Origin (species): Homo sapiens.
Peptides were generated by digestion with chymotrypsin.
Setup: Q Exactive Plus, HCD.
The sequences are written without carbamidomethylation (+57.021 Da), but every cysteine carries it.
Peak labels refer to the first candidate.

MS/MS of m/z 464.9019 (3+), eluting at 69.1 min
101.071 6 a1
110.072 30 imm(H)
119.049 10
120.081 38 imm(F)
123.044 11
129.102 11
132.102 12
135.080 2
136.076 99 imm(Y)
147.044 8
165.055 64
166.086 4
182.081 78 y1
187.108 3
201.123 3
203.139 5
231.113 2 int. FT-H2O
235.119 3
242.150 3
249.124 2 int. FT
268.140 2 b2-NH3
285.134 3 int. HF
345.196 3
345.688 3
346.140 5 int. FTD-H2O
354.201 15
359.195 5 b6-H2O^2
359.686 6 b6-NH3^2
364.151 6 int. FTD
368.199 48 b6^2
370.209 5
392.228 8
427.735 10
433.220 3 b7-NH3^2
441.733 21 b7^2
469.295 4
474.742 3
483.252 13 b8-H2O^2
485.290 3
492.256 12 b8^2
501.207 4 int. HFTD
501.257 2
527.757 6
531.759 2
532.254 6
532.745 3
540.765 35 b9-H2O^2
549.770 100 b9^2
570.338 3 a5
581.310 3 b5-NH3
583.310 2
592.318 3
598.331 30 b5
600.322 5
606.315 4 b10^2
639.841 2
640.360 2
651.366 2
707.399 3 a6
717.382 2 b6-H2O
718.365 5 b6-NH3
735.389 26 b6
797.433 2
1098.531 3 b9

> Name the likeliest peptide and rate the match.
QRALEHFTDLY
How sure: confident

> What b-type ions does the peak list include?
b5, b6, b7, b8, b9 and b10.